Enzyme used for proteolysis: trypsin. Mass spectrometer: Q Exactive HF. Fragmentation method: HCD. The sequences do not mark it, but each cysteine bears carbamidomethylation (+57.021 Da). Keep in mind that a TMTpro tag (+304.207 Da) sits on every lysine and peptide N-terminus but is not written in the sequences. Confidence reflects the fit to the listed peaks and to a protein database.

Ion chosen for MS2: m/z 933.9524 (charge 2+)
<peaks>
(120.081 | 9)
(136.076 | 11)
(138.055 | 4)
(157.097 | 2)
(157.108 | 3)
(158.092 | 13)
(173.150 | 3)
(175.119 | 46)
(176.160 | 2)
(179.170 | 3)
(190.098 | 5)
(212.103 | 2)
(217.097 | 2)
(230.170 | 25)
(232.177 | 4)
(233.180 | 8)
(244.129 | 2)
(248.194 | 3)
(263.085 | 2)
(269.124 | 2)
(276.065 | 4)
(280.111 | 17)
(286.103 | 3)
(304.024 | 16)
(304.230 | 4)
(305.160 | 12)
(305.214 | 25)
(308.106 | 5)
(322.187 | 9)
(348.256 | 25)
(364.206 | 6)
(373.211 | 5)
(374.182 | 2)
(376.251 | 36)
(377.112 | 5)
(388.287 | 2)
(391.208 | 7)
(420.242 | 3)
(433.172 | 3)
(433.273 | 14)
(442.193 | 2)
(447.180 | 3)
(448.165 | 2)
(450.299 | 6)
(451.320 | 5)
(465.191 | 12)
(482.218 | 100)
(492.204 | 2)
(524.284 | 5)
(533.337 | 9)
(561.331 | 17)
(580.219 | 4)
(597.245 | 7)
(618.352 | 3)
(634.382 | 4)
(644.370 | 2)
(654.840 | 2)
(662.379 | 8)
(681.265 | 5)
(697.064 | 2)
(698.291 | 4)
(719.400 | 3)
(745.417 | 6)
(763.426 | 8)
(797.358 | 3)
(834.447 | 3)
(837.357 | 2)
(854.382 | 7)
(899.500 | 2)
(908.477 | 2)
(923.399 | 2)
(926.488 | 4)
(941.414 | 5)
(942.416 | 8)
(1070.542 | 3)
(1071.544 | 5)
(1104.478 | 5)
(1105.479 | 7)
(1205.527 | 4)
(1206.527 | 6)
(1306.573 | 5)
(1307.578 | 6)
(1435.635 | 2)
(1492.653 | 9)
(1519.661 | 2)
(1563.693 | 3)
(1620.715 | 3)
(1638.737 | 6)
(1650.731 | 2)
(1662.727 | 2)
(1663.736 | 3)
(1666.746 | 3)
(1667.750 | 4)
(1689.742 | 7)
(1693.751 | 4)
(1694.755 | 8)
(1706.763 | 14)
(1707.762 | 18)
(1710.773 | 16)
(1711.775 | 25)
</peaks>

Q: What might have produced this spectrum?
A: AGQTTYSGVTDCFR - firm, 99%

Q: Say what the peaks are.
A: 175.119: y1, 322.187: y2, 482.218: y3, 597.245: y4, 698.291: y5, 797.358: y6, 854.382: y7, 941.414: y8, 1104.478: y9, 1205.527: y10, 1306.573: y11, 376.251: b1, 433.273: b2, 561.331: b3, 662.379: b4, 763.426: b5, 926.488: b6, 1070.542: b8, 157.108: y1-H2O, 158.092: y1-NH3, 305.160: y2-NH3, 465.191: y3-NH3, 580.219: y4-NH3, 681.265: y5-NH3, 837.357: y7-NH3, 923.399: y8-H2O, 644.370: b4-H2O, 745.417: b5-H2O, 908.477: b6-H2O, 348.256: a1, 533.337: a3, 634.382: a4, 157.097: GV internal, 244.129: SGV internal, 276.065: DC internal, 280.111: CF-CO internal, 308.106: CF internal, 377.112: TDC internal, 120.081: immonium F, 136.076: immonium Y, 305.214: tag ion, 1105.479: y9 13C, 1206.527: y10 13C, 1307.578: y11 13C